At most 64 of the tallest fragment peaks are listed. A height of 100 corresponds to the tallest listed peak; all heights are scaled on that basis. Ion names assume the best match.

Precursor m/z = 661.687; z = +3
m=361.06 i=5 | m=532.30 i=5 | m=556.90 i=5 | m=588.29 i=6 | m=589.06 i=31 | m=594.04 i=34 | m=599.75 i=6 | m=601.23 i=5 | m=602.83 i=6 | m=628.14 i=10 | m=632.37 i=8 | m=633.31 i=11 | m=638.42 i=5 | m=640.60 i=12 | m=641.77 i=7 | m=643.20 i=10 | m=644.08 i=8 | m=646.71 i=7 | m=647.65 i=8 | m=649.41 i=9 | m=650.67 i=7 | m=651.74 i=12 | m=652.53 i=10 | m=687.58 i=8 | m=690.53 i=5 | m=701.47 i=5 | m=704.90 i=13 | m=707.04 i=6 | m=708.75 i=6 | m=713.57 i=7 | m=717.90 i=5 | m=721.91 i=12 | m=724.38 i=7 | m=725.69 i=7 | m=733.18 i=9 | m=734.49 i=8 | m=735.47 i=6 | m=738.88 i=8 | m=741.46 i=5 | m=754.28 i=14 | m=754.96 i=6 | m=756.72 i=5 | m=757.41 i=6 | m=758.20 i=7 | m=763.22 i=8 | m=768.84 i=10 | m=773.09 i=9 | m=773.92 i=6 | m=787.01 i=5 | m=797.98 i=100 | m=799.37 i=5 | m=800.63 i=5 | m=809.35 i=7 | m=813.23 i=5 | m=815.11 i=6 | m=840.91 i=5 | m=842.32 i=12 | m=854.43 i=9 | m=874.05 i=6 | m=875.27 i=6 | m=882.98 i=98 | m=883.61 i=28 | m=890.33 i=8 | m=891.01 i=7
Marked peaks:
797.98	y14^2
882.98	y16^2
589.06	y16^3
754.28	y13^2
704.90	y12^2
854.43	y15^2
588.29	y5
701.47	y6
800.63	y7
Best match: SMGISVNLEHDVIGIDRK
How sure: near certain, 99%
Modifications: none; Formula: C84H143N25O28S; Theoretical neutral mass: 1982.0255 Da; Matched intensity: 39%; Stretches of unproven order: S1-M2, N7-D11, G14-K18

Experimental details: The study's record names Mesomycoplasma hyopneumoniae J and Mesomycoplasma hyopneumoniae 7448. Recorded for this sample: strain: 7448; treatment: control (no stress). Protease for the digest: trypsin. These are CID spectra acquired on LTQ Orbitrap Elite. Fragment m/z values are accurate only to about 0.5.